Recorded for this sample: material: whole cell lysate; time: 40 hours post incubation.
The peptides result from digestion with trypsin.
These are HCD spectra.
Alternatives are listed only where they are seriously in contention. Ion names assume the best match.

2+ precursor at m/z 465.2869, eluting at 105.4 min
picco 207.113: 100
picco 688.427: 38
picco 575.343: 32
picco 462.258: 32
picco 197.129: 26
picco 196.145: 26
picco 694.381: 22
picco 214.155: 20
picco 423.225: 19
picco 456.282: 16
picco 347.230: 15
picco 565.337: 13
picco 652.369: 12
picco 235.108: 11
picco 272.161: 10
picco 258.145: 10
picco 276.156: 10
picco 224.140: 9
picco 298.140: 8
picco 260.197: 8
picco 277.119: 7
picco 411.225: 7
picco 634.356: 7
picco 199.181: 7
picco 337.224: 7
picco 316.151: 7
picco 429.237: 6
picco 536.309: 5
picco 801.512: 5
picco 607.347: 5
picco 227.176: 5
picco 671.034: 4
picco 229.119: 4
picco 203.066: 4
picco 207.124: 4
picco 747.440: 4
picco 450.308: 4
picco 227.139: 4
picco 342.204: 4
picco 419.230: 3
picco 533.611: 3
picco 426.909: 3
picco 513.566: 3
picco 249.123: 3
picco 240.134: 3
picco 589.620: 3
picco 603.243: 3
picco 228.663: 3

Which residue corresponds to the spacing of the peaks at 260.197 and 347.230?
For a gap of 87.033, the match is serine (S), with residue mass 87.032.

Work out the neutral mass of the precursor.
Neutral mass: 928.559 Da; formula: (m/z − 1.00728) × 2.

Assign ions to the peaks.
y2 260.20 | y3 347.23 | y4 462.26 | y5 575.34 | y6 688.43 | y7 801.51 | b2-18 224.14 | b3-18 337.22 | b4-18 450.31 | b5-18 565.34 | b6-18 652.37 | a2 214.16 | precursor-18^2 456.28 | int LDS-18 298.14 | int LDS 316.15 | int LLD 342.20 | int LLDS 429.24

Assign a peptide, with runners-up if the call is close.
- QILLDSIK (99%)
Probably mixed in: SFSAIFEK (2+, m/z 464.74): b2 235.11 | y2 276.16 | y3 423.23 | y4 536.31 | y5 607.35 | y6 694.38